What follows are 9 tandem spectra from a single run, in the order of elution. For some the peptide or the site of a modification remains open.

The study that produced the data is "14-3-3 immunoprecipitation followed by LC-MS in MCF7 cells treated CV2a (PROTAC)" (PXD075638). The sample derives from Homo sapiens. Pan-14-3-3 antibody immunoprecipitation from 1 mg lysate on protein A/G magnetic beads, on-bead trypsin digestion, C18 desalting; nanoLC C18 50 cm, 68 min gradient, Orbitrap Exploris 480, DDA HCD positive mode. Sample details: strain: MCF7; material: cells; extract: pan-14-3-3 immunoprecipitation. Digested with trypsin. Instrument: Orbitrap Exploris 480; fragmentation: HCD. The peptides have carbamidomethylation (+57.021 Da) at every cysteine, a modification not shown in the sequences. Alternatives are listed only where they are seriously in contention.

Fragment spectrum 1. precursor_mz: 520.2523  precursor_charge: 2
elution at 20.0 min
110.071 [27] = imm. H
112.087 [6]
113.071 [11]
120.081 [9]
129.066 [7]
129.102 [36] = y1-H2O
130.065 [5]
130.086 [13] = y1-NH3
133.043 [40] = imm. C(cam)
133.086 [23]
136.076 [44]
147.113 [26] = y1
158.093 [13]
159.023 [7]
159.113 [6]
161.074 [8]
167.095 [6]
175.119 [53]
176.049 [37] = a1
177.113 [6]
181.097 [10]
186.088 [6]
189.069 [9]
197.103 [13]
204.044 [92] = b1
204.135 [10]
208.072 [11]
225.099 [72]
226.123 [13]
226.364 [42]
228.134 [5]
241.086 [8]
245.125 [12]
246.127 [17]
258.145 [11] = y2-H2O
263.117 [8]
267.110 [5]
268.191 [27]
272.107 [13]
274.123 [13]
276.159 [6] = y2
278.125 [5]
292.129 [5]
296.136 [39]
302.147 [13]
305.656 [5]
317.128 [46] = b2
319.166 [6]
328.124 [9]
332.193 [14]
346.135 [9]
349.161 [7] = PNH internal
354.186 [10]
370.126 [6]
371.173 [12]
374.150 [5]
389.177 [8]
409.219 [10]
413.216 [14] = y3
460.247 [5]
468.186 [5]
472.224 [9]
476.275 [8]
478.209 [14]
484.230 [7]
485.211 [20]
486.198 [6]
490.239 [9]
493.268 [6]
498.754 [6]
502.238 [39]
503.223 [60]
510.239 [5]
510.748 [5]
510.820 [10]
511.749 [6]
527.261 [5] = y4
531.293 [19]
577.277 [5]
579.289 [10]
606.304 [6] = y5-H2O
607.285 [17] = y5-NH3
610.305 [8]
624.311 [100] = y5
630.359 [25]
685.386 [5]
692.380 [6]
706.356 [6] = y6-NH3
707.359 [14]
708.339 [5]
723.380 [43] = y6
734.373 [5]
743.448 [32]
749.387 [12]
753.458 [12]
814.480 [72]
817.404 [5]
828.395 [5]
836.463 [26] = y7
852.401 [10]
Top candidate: [Carbamyl]-CIVPNHEK - 90%

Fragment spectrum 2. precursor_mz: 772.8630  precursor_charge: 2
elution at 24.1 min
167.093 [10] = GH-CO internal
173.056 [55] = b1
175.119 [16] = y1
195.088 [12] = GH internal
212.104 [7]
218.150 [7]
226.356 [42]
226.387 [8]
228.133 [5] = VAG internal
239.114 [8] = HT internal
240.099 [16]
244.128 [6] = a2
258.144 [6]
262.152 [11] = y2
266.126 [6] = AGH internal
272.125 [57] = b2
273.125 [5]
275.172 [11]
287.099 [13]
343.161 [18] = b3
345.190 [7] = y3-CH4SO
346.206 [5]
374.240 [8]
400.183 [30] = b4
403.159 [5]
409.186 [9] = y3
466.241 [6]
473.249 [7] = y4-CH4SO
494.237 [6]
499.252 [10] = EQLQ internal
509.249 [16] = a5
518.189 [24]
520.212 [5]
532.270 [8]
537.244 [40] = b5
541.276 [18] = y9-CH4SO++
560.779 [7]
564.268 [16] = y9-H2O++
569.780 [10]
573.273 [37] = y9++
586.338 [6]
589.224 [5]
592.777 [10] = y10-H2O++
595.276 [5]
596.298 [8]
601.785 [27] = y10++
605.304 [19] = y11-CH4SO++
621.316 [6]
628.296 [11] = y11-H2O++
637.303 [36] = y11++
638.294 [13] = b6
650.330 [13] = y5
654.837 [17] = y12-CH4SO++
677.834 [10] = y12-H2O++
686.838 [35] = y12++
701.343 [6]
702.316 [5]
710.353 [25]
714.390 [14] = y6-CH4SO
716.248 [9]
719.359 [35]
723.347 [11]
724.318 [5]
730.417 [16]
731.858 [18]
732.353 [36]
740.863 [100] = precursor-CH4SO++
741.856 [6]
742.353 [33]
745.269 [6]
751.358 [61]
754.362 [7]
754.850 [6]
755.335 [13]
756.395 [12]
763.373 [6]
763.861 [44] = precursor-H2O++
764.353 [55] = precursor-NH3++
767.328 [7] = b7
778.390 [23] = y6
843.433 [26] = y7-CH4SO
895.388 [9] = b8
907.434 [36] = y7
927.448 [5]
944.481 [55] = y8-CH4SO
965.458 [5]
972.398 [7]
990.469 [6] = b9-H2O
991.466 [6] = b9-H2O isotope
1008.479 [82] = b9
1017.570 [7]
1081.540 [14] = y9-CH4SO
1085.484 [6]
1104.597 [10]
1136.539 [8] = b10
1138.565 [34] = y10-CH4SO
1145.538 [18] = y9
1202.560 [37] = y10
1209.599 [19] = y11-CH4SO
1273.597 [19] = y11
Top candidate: [Carbamyl]-EVAGHTEQLQM[Oxidation]SR - 90%

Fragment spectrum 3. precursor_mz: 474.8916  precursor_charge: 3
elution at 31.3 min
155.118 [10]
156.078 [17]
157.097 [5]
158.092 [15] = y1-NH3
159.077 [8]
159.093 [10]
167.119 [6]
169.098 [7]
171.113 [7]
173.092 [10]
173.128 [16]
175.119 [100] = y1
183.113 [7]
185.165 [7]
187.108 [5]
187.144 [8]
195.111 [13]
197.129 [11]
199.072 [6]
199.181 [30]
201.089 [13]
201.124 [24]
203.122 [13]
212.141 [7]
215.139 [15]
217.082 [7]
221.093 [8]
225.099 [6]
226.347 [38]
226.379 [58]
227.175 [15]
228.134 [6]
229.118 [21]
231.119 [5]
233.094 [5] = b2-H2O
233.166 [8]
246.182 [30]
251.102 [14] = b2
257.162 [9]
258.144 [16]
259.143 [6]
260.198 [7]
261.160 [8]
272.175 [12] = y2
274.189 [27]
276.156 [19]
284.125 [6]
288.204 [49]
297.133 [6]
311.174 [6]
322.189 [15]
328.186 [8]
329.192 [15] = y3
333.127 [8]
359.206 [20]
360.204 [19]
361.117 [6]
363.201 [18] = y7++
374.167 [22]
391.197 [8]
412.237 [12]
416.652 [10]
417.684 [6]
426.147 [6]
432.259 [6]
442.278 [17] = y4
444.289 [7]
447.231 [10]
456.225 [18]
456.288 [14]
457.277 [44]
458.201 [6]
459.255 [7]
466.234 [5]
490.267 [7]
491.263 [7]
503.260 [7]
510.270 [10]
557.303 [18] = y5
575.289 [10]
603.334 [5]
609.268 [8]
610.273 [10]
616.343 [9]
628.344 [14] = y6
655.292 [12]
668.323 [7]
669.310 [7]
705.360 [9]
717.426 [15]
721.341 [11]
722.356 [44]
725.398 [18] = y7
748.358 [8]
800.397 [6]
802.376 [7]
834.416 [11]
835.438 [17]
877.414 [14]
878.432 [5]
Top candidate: YSEESTPADLGPR with an M+1 precursor - 99%

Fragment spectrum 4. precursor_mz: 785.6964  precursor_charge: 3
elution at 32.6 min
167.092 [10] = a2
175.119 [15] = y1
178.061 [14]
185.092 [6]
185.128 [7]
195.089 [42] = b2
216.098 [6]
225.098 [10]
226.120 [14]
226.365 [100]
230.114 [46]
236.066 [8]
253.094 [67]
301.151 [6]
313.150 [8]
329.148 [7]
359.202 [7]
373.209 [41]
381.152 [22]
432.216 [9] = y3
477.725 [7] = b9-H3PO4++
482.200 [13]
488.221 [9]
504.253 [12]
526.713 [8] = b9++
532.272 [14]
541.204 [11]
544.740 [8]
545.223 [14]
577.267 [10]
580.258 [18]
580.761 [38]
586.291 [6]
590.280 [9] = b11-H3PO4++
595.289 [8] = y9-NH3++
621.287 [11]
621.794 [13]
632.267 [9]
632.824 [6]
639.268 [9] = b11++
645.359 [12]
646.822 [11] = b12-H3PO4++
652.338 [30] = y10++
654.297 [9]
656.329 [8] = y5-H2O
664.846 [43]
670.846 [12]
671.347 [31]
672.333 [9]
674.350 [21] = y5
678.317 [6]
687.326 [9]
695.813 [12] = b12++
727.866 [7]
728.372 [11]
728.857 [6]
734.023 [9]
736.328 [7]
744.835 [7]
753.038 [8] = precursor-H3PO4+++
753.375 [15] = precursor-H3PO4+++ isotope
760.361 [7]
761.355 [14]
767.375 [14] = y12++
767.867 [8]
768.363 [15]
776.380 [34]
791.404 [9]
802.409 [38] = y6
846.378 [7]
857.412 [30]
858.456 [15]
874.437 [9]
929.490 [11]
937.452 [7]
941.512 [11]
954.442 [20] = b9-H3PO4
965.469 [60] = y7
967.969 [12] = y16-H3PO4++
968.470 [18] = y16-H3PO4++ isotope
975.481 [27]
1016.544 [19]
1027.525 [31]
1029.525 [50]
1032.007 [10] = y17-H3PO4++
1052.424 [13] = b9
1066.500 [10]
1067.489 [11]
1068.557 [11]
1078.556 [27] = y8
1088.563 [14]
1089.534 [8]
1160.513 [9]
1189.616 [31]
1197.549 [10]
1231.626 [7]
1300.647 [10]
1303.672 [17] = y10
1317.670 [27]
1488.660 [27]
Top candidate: GHKGS[Phospho]FKDDPQLYQEIQER - 95%

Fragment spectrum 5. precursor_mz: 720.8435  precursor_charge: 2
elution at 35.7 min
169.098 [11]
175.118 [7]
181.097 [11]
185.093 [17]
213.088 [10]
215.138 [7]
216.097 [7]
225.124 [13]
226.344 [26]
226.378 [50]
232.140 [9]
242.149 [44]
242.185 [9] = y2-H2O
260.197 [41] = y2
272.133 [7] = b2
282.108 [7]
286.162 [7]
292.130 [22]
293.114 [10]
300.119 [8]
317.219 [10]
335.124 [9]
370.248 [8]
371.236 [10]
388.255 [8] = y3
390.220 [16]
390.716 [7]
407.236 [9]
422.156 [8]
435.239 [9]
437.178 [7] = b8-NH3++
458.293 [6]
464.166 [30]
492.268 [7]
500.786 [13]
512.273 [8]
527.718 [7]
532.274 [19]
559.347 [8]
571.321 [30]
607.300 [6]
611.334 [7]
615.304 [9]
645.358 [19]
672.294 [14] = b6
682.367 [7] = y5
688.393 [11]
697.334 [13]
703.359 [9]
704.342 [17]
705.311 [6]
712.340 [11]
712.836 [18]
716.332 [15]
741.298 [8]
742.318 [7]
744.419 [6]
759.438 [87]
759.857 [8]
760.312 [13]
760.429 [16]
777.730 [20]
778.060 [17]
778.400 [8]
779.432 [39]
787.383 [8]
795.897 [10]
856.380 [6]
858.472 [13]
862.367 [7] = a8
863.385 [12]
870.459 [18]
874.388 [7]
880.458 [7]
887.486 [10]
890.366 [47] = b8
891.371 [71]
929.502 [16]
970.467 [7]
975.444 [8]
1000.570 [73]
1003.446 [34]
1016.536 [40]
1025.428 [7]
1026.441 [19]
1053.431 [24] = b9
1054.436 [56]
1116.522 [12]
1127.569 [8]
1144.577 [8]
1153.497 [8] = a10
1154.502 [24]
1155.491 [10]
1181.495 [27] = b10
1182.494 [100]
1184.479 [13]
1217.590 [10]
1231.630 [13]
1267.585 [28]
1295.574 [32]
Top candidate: S[Formyl]RAEAESMYQIK - 25%; else [Formyl]-SRAEAESMYQIK - 10%
Same sequence; the site is what is uncertain.

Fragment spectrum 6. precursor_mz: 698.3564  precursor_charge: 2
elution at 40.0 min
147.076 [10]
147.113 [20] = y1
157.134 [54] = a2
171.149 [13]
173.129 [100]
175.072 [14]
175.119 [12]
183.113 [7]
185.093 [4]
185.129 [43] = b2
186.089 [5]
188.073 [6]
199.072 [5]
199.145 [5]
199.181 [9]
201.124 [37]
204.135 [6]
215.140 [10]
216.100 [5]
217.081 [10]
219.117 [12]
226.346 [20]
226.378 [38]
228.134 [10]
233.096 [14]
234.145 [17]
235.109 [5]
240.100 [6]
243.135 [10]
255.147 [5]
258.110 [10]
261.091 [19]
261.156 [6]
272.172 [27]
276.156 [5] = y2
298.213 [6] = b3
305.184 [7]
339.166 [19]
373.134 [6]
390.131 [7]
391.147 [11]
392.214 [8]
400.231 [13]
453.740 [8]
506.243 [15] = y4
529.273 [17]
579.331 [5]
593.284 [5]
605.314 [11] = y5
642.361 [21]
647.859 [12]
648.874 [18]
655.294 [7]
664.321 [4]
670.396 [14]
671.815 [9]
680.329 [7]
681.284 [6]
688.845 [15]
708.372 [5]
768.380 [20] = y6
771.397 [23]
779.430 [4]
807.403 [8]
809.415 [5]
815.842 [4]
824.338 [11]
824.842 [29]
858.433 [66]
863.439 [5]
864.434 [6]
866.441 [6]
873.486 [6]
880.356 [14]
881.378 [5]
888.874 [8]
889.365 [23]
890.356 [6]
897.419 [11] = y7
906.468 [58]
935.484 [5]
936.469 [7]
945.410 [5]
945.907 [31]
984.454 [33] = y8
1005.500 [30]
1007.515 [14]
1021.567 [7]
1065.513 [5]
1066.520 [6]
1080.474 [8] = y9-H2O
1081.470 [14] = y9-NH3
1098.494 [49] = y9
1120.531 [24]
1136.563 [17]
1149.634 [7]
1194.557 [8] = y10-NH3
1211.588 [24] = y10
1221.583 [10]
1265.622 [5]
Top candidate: ALLNSEYVTEEK - 99%

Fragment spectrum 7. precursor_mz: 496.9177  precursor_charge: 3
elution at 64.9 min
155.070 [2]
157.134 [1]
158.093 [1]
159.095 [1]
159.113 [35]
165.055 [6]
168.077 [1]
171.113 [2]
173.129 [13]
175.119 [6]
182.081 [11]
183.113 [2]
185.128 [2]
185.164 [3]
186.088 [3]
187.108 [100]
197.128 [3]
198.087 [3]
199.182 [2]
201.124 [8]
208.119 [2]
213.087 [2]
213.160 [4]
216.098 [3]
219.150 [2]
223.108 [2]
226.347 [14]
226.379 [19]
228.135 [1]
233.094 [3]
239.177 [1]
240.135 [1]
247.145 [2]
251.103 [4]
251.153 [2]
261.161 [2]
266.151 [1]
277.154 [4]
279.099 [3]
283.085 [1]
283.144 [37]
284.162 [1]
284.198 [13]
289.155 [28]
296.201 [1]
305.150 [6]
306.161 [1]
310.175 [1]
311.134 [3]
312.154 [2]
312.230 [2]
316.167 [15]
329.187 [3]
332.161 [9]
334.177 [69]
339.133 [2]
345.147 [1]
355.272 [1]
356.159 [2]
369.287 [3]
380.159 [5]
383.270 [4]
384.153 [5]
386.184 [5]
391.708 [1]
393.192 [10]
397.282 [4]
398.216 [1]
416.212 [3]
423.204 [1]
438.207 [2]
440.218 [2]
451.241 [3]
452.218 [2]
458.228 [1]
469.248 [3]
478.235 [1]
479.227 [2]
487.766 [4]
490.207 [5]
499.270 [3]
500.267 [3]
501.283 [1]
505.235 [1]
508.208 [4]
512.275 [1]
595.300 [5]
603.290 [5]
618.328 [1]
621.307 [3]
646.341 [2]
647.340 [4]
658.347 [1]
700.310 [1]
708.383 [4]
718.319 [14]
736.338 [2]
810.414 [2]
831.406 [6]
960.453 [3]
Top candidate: unidentified

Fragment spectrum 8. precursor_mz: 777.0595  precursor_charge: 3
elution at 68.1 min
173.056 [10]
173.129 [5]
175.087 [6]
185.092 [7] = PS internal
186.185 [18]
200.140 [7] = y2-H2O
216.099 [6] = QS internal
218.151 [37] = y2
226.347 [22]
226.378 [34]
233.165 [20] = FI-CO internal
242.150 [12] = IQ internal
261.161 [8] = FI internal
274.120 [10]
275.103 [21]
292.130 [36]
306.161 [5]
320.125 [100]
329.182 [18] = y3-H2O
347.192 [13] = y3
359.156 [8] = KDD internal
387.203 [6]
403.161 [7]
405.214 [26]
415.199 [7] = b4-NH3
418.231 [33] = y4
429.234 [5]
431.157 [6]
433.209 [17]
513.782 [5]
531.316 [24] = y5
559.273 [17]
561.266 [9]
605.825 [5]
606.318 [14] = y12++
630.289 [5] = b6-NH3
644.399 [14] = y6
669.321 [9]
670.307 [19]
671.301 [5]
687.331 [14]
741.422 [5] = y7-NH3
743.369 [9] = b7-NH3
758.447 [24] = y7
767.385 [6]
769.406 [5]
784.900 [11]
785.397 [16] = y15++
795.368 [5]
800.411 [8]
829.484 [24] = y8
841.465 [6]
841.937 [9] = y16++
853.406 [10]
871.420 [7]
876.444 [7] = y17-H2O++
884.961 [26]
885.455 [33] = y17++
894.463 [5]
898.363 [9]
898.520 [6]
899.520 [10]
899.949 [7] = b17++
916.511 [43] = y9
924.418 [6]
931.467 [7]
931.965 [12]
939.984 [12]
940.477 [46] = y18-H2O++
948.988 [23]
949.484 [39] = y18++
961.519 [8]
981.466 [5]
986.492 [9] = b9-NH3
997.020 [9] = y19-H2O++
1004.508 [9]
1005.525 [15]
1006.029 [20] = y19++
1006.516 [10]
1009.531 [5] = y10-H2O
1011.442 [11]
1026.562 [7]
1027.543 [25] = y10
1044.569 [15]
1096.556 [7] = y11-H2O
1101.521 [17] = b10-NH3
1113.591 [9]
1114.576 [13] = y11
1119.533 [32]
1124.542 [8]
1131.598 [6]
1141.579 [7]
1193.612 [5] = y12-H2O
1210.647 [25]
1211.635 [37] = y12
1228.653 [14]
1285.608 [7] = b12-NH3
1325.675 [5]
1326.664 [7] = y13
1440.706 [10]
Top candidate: NGFIQSLKDDPSQ[Ammonia-loss]SANLLAEAK - 25%

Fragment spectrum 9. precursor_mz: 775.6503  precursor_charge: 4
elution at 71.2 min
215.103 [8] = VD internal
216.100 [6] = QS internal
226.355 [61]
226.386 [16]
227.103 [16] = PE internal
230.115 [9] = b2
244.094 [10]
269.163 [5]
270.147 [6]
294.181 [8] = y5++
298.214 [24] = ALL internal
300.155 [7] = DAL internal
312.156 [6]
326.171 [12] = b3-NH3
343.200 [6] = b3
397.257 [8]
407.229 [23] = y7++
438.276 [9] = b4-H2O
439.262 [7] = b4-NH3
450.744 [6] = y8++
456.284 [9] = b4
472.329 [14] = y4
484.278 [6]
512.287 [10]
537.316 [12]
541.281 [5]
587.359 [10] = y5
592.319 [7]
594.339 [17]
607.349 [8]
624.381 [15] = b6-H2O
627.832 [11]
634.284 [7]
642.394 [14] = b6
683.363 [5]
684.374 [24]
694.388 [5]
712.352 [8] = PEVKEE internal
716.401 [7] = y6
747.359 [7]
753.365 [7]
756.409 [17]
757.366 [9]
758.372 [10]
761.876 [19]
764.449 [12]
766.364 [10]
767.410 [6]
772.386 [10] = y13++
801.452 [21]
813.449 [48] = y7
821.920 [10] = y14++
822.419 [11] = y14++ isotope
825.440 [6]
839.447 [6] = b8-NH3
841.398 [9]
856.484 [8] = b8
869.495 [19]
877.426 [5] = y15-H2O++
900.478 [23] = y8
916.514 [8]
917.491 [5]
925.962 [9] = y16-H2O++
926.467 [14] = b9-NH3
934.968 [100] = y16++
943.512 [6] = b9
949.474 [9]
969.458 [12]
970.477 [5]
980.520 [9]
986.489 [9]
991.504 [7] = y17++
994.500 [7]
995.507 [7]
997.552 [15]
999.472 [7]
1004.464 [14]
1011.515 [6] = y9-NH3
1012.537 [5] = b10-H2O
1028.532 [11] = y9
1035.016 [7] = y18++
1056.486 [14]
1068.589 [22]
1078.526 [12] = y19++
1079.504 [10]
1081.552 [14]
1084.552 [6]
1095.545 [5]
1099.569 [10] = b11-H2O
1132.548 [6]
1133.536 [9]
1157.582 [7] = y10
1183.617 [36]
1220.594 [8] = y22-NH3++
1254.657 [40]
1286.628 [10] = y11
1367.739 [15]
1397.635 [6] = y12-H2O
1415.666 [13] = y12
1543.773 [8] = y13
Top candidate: QTLISVVDSSSLPEVKEEEQSPEDALLR with an M+1 precursor - 99%